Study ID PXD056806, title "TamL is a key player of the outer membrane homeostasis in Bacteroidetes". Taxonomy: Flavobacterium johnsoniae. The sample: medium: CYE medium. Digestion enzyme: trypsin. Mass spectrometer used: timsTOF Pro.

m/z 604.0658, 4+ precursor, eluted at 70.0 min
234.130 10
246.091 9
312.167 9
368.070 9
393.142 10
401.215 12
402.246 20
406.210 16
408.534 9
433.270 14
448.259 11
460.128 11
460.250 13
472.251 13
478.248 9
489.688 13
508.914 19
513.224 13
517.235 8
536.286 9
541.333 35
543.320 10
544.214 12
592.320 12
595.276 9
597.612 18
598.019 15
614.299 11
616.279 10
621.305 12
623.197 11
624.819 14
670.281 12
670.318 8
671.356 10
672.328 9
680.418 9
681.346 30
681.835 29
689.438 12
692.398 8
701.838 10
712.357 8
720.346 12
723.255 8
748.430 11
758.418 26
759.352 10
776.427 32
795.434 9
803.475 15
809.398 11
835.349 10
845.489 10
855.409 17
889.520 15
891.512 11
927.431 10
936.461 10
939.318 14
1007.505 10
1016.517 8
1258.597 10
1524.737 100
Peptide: SNKVIYAIYNDDDVLMNAVKK [90%]
Molecular formula: C107H173N27O34S
Precursor mass error: -0.7 ppm
Matched intensity: 35%
Bonds covered: 5 of 20
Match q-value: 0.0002
Source protein: Quinol:cytochrome c oxidoreductase membrane protein (SAMN05444388_101278, A0A1M5G713)
Taxon: Flavobacterium johnsoniae
Order taken from the database: S1-I5, Y6-A7, N10-V14, L15-K21
Fragment assignments: 312.167 -> b3-H2O+, 393.142 -> int YND, 402.246 -> y7++, 460.128 -> int NDDD, 508.914 -> y13+++, 672.328 -> y12-H2O++, 681.346 -> y12++, 748.430 -> a7+, 758.418 -> b7-H2O+, 776.427 -> b7+, 803.475 -> y7+, 889.520 -> b8+, 936.461 -> y16++, 1524.737 -> y13+